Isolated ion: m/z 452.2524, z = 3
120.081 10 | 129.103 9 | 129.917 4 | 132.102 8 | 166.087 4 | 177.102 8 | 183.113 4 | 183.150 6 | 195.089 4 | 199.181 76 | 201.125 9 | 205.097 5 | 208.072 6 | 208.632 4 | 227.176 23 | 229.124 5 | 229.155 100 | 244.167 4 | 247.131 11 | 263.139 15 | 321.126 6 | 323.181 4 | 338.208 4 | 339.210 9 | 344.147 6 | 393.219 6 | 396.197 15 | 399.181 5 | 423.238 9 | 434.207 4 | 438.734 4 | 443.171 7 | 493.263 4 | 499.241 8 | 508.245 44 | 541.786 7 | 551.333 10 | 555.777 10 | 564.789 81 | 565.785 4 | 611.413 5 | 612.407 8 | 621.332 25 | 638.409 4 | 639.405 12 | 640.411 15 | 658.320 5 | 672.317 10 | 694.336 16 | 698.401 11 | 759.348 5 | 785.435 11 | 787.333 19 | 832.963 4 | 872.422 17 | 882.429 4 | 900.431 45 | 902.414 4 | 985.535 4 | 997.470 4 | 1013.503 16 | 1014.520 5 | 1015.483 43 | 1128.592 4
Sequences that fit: {"ILLDDSFKGHPL": "99%"}
Modifications: none
Precursor mass error: +4.5 ppm
Observed mass: 1353.735 Da
Peptide ends: one end was not made by the enzyme
Order not shown by the fragments: G9-H10
Interpreted peaks: 120.081 is F immonium, 132.102 is y1, 195.089 is internal GH, 199.181 is a2, 227.176 is b2, 229.155 is y2, 323.181 is internal KGH, 344.147 is internal LDD, 393.219 is y7²⁺, 423.238 is y4, 499.241 is y9-H2O²⁺, 508.245 is y9²⁺, 551.333 is y5, 555.777 is y10-H2O²⁺, 564.789 is y10²⁺, 621.332 is y11²⁺, 698.401 is y6, 785.435 is y7, 997.470 is y9-H2O, 1015.483 is y9

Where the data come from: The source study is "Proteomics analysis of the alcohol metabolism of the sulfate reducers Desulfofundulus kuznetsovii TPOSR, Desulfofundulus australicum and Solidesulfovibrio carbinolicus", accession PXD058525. Recorded for this sample: organism: Desulfofundulus kuznetsovii; strain: TPOSR; material: cells; genotype: wild type; treatment: electron donor: lactate (control); dose: 20 mM; time: mid-exponential phase; setting: 55 °C. For digestion, trypsin was used. Setup: Orbitrap Exploris 480, HCD.